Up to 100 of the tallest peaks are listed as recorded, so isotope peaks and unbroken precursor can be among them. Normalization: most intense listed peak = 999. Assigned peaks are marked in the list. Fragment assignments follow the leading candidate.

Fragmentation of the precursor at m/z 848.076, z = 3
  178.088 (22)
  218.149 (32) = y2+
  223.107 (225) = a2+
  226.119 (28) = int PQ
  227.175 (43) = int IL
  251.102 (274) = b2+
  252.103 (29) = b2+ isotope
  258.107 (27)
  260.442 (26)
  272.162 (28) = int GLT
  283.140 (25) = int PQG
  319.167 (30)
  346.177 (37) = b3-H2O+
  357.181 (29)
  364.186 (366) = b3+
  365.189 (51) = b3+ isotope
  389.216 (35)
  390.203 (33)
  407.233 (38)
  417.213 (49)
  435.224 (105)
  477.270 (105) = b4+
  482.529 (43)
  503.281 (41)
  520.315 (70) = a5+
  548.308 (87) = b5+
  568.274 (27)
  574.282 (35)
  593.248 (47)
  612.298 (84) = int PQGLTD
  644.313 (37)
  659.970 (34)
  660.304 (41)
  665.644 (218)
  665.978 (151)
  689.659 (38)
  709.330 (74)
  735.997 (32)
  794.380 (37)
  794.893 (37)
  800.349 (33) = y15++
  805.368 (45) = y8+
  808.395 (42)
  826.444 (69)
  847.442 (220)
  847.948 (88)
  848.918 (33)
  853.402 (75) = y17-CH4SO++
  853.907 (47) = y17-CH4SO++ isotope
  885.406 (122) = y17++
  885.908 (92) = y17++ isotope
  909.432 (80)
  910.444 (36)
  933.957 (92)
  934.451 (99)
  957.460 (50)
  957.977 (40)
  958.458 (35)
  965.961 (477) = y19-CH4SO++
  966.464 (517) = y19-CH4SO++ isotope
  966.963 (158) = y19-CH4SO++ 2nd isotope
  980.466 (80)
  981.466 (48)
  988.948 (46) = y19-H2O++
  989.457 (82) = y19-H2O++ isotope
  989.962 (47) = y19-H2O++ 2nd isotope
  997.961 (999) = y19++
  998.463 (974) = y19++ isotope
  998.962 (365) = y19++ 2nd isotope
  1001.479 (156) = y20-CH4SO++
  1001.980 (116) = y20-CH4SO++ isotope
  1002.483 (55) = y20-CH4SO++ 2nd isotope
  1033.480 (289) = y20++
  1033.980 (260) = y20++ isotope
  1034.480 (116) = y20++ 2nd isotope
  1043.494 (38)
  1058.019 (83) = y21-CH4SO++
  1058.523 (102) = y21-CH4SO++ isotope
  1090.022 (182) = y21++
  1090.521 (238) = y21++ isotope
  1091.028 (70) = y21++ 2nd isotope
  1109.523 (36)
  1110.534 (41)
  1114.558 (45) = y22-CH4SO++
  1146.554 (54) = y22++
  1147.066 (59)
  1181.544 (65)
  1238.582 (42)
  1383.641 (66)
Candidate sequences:
#1 SYILAPQGLTDGM[Oxidation]KVM[Oxidation]SGENAEAK (confidence 90%)
PTMs: oxidation on M13 and oxidation on M16; Organism: [Clostridium] asparagiforme; Neutral mass: 2541.206 Da

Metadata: Sample details: material: cell lysate; treatment: vehicle (DMSO); time: 4 h. The sample was digested using trypsin. The instrument used was Orbitrap Fusion.